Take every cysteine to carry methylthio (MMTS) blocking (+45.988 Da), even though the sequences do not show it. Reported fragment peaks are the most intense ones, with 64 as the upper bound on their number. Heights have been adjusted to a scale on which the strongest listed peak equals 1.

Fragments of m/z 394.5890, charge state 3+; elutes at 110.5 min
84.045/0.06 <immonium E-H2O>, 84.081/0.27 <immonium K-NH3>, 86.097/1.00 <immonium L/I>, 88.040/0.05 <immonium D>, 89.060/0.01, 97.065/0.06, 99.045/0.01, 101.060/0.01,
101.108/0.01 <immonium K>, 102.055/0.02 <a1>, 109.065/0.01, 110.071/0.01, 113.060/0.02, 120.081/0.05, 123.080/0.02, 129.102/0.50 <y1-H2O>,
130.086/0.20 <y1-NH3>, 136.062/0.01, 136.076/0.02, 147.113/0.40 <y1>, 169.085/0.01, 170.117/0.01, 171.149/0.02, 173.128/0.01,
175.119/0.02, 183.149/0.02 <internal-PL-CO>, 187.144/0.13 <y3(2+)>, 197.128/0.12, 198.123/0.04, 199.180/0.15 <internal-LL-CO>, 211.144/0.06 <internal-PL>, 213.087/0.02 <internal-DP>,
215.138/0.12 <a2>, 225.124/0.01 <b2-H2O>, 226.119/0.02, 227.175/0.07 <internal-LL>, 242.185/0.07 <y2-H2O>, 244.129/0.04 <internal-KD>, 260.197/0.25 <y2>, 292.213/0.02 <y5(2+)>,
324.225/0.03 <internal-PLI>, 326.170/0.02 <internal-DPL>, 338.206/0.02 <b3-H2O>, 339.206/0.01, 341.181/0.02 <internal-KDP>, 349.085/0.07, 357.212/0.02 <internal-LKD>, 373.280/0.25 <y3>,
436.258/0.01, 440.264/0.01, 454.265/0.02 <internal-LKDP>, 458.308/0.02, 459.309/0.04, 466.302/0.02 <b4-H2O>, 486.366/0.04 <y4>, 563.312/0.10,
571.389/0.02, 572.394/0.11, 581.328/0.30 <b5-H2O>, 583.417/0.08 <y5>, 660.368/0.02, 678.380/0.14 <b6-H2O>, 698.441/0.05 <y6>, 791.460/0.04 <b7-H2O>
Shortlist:
1. ELLKDPLILK [very strong, 99%]
PTMs: none; Calculated mass: 1180.7431 Da; Precursor mass error: +1.7 ppm; Share of listed intensity explained: 83%; Backbone bonds with an ion: 6 of 9; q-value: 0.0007; Protein: Protein transport protein DSL1 (DSL1, P53847); Position in protein: 14-23; Precursor neutral mass: 1180.745 Da; Order not shown by the fragments: E1-K4

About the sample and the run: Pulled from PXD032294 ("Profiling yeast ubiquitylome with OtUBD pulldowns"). Sample species: Saccharomyces cerevisiae. Sample conditions: material: whole cell lysate, affinity pulldown eluate; medium: YPD; time: mid-exponential phase. The digestion used trypsin. Measured on Q Exactive.